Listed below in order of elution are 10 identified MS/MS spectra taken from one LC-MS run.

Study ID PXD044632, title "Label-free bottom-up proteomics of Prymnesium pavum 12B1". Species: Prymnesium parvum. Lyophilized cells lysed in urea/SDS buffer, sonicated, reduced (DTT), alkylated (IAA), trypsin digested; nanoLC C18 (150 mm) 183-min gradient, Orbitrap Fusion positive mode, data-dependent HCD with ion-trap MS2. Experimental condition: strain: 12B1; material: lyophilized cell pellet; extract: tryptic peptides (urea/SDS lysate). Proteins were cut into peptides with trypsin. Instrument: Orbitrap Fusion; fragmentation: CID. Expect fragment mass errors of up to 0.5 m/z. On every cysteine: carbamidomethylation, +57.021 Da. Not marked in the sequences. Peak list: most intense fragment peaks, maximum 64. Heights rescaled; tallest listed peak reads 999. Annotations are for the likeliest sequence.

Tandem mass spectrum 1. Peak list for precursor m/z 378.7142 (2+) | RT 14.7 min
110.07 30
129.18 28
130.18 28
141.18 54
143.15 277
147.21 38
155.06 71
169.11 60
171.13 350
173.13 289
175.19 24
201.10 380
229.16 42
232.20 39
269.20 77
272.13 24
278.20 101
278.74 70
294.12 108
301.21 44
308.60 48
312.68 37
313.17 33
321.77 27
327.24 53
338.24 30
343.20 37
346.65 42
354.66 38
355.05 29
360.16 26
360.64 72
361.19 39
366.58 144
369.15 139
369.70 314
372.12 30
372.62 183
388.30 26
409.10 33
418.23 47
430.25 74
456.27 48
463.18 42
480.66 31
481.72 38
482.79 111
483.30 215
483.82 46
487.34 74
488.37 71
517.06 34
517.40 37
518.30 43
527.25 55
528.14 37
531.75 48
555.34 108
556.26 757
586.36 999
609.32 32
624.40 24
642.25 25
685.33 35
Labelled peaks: y6 586.36 | b2 171.13 | p-H2O++ 369.70 | a2 143.15 | y6++ 294.12 | y4 430.25 | b4 327.24 | b5 456.27 | y3 301.21 | y1 147.21 | y7 685.33
Best hit: AVGVEPGK 0.95
Mods: none
Bonds covered: 5 of 7
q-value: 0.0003
Precursor neutral mass: 755.414 Da

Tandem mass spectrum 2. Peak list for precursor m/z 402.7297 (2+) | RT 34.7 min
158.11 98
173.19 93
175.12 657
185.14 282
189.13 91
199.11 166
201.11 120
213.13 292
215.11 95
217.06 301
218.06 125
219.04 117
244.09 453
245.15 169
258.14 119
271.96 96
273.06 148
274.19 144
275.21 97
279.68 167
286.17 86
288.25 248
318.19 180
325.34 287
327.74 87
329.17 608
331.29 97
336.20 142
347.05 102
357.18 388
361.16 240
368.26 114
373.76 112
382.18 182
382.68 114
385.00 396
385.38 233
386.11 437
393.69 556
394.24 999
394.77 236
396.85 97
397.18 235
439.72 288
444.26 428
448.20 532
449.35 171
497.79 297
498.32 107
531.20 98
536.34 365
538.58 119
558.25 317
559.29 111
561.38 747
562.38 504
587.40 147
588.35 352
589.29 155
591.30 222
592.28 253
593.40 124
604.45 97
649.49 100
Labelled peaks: y5 561.38 | y1 175.12 | p-H2O++ 393.69 | y4 448.20 | b3 244.09 | b5 444.26 | b4 357.18 | y3 361.16 | y4 isotope 449.35 | y2 274.19 | y1-NH3 158.11 | b6 531.20
Best hit: SGVLSSVR 0.98
Mods: none
Bonds covered: 5 of 7
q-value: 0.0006
Precursor neutral mass: 803.445 Da

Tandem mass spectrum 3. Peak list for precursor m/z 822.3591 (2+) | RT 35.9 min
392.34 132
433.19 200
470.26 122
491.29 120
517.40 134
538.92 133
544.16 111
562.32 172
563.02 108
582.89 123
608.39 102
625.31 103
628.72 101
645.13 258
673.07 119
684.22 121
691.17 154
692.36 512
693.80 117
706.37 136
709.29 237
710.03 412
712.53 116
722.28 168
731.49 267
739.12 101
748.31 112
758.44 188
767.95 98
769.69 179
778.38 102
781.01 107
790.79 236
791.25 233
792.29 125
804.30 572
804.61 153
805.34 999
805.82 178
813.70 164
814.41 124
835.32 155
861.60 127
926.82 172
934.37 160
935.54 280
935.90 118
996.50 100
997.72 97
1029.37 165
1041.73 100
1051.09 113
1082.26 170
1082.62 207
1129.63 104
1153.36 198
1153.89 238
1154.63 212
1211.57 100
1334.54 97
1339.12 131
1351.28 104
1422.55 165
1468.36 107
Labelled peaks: y7 692.36 | y10 935.54 | b7 709.29 | y8 791.25 | y11 1082.62 | y5 433.19 | y12 1153.36 | b6 562.32 | b15-H2O 1422.55 | p-H2O++ 813.70 | b10-H2O 934.37 | b9-H2O 835.32 | b7-H2O 691.17 | y8 isotope 792.29 | b5 491.29 | b8-H2O 748.31 | b6-H2O 544.16 | b12 1211.57
Best hit: TGM[+15.9949]NAAM[+15.9949]GSVMQSAAGK 0.90
Mods: oxidation on M3 and oxidation on M7
Bonds covered: 6 of 16
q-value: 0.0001
Precursor neutral mass: 1642.704 Da

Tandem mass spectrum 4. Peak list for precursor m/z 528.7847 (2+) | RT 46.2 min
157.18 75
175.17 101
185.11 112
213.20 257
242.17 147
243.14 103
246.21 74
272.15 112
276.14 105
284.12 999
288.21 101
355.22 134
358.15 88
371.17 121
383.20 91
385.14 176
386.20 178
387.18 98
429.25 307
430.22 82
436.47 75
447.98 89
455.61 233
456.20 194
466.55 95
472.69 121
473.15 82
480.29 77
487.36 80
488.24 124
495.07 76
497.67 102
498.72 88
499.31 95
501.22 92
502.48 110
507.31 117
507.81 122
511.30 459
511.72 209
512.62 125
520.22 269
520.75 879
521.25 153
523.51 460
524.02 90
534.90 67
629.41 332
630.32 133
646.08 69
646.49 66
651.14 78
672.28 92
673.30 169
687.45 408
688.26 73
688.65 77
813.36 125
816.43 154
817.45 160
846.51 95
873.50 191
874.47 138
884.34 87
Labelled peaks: b3 284.12 | p-NH3++ 520.75 | y3 385.14 | b4 371.17 | y1 175.17 | y2 288.21 | b7 672.28 | y4-H2O 480.29 | y1-H2O 157.18
Best hit: DAPSTSLPLR 0.95
Mods: none
Bonds covered: 5 of 9
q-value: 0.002
Precursor neutral mass: 1055.555 Da

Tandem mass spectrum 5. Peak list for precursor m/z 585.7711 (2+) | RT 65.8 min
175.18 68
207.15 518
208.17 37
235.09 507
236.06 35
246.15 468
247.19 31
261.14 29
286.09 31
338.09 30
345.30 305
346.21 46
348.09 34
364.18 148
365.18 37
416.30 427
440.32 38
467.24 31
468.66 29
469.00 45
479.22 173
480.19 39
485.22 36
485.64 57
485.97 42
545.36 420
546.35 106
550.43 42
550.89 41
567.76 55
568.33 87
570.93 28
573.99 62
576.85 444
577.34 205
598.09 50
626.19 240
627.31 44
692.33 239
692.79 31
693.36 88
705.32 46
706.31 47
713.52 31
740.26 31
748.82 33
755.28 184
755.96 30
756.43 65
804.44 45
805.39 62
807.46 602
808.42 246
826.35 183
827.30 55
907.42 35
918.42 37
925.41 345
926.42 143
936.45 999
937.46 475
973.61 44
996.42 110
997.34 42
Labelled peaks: y8 936.45 | y7 807.46 | a2 207.15 | b2 235.09 | y8 isotope 937.46 | y2 246.15 | p-H2O++ 576.85 | y4 416.30 | y5 545.36 | b8 925.41 | y3 345.30 | y7 isotope 808.42 | b5 626.19 | y6 692.33 | b6 755.28 | b7 826.35 | b4 479.22 | b3 364.18 | b8 isotope 926.42 | b9 996.42 | y5 isotope 546.35 | y1 175.18 | b7 isotope 827.30 | b5 isotope 627.31 | b9 isotope 997.34 | b4 isotope 480.19 | y8-H2O 918.42 | b3 isotope 365.18 | b8-H2O 907.42
Best hit: AYEDFEAVAR 0.99
Mods: none
Bonds covered: 8 of 9
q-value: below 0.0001
Precursor neutral mass: 1169.528 Da

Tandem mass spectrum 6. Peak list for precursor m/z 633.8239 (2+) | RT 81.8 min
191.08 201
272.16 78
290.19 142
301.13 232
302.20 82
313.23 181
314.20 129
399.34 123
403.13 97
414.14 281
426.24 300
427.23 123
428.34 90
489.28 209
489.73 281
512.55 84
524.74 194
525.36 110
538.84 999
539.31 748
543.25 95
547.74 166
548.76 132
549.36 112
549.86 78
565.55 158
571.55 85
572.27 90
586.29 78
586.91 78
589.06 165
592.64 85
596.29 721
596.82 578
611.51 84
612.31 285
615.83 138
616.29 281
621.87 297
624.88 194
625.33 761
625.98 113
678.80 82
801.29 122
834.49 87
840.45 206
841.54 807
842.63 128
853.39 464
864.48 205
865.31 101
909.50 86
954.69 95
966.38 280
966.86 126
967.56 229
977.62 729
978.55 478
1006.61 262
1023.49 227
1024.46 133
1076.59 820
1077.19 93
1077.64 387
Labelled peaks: b9++ 538.84 | b9 1076.59 | b8 977.62 | b10++ 596.29 | b8 isotope 978.55 | b7 864.48 | y2 191.08 | p-H2O++ 624.88 | y3 290.19 | b5 549.36 | b7 isotope 865.31 | y4 or b4-H2O 403.13 | y3-H2O 272.16
Best hit: LVHAQEWLVDG 0.99
Mods: none
Bonds covered: 5 of 10
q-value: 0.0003
Precursor neutral mass: 1265.633 Da

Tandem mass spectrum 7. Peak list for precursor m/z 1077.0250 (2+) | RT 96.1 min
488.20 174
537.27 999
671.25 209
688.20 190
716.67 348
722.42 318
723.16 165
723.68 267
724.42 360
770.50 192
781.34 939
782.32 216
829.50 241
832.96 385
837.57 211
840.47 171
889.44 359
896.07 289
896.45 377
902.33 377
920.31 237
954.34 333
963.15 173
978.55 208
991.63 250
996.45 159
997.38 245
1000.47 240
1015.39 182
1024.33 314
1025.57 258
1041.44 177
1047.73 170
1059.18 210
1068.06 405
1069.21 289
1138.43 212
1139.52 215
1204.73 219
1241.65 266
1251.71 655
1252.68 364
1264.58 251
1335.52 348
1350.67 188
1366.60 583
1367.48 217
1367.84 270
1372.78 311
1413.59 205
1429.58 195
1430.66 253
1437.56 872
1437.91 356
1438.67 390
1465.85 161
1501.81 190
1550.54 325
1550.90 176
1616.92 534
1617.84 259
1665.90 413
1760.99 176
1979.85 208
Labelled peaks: y4 537.27 | y6 781.34 | y12 1437.56 | y10 1251.71 | y11 1366.60 | b14 1616.92 | p-H2O++ 1068.06 | y14++ 832.96 | b8 902.33 | y7 896.45 | y10 isotope 1252.68 | y15++ 889.44 | b6 716.67 | y16++ 954.34 | y13 1550.54 | y8 1024.33 | b12 1372.78 | b14 isotope 1617.84 | y11 isotope 1367.48 | y6 isotope 782.32 | y9 1138.43 | b7-NH3 770.50 | b13 1501.81 | b9 1015.39
Best hit: VFEINLADLNKDEDQAYR 0.99
Mods: none
Bonds covered: 13 of 17
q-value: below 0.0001
Precursor neutral mass: 2152.035 Da

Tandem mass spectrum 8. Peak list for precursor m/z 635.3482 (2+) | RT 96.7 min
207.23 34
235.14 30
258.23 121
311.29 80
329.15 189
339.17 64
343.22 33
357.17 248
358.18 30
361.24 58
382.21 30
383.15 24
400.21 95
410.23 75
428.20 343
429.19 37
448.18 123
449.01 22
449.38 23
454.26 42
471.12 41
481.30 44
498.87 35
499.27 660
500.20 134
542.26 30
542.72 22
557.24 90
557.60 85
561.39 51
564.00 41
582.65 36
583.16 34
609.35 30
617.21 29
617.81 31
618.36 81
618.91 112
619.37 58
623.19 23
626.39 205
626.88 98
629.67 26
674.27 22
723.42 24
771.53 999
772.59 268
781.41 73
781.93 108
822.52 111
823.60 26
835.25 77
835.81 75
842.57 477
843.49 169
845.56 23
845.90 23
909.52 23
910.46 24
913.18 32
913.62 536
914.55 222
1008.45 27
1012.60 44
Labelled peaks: y6 771.53 | b6 499.27 | y8 913.62 | y7 842.57 | b5 428.20 | y6 isotope 772.59 | b4 357.17 | y8 isotope 914.55 | p-H2O++ 626.39 | a4 329.15 | y7 isotope 843.49 | b6 isotope 500.20 | y3 448.18 | b3 258.23 | b9 822.52 | a5 400.21 | b5-H2O 410.23 | b4-H2O 339.17 | y2 361.24 | y4 561.39 | b6-H2O 481.30 | y9 1012.60 | b5 isotope 429.19 | y2-H2O 343.22 | b4 isotope 358.18 | b9 isotope 823.60 | b10 909.52 | y3 isotope 449.01
Best hit: ADAVAAPLLSWR 0.99
Mods: none
Bonds covered: 7 of 11
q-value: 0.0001
Precursor neutral mass: 1268.682 Da

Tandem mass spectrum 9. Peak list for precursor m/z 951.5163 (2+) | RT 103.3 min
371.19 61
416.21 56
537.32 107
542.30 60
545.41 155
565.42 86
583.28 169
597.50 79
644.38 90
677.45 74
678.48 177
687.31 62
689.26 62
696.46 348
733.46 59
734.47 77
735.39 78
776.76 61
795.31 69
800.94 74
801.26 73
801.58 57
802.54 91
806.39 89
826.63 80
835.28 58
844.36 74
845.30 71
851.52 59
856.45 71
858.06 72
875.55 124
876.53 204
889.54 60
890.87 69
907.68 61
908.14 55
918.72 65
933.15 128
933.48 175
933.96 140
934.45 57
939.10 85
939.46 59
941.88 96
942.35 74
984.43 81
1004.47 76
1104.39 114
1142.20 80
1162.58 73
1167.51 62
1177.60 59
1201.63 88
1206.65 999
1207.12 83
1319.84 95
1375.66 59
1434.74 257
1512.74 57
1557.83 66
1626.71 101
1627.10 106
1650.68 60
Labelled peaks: y11 1206.65 | b7 696.46 | y13 1434.74 | b7-H2O 678.48 | b6 583.28 | y8 875.55 | y12 1319.84 | b6-H2O 565.42 | y15-H2O++ 800.94 | b15 1557.83 | y6 689.26
Best hit: LVAALDLPYASVQESVAR 0.90
Mods: none
Bonds covered: 6 of 17
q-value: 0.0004
Precursor neutral mass: 1901.018 Da

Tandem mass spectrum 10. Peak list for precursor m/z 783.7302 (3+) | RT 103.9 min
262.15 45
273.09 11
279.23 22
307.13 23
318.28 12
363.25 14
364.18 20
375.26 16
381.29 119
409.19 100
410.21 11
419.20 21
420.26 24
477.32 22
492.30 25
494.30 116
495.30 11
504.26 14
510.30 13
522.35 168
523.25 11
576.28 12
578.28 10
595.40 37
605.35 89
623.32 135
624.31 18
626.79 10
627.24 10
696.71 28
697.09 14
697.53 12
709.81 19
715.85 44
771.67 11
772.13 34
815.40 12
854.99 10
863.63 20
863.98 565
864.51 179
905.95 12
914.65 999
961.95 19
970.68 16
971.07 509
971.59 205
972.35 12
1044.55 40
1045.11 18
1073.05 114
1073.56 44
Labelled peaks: y17++ 914.65 | y16++ 863.98 | y18++ 971.07 | b5 522.35 | b6 623.32 | a4 381.29 | a5 494.30 | y20++ 1073.05 | b4 409.19 | b6-H2O 605.35 | b3 262.15 | y20+++ 715.85 | y19++ 1044.55 | a6 595.40 | y19+++ 696.71 | b6 isotope 624.31 | b4 isotope 410.21 | b5 isotope 523.25
Best hit: GFGFITPANGTDDLFVHQTAIK 0.90
Mods: none
Bonds covered: 5 of 21
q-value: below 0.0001
Precursor neutral mass: 2348.169 Da